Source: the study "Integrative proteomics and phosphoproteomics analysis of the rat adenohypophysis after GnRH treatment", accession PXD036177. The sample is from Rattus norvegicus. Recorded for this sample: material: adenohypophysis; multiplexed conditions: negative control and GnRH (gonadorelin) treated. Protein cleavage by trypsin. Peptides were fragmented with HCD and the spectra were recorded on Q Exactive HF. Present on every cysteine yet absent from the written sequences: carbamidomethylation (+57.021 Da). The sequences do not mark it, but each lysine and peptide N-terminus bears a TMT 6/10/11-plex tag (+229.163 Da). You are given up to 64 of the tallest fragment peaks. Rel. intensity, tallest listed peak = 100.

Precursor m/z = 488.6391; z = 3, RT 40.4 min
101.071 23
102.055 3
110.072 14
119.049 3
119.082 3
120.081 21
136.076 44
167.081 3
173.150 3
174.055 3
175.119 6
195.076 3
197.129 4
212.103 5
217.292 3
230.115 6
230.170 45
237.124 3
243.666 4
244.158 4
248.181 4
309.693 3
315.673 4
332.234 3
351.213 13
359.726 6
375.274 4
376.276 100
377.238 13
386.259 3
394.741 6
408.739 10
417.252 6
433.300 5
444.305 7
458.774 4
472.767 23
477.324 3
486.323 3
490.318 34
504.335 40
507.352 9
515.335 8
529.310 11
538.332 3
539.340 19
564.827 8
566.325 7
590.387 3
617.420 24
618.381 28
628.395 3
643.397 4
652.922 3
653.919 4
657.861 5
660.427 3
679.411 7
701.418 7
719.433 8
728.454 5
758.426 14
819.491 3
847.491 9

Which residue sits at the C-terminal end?
It is lysine (K).

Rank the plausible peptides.
- FLQTQLQK [0.99]

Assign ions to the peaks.
* 376.276 = y1
* 504.335 = y2
* 617.420 = y3
* 377.238 = b1
* 490.318 = b2
* 618.381 = b3
* 719.433 = b4
* 847.491 = b5
* 486.323 = y2-H2O
* 244.158 = y2-NH3++
* 728.454 = y4-NH3
* 701.418 = b4-H2O
* 590.387 = a3
* 819.491 = a5
* 212.103 = int QT-H2O
* 230.115 = int QT
* 101.071 = immonium Q
* 120.081 = immonium F
* 230.170 = tag ion

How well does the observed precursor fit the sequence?
The error is +2.8 ppm, given a calculated m/z of 488.6377.

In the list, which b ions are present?
b1, b2, b3, b4 and b5.

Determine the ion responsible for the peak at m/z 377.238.
mz=377.238; ion=b1; description=the first residue (F), charge 1+

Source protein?
Kelch-like ECH-associated protein 1 (Keap1, P57790), residues 280 to 287.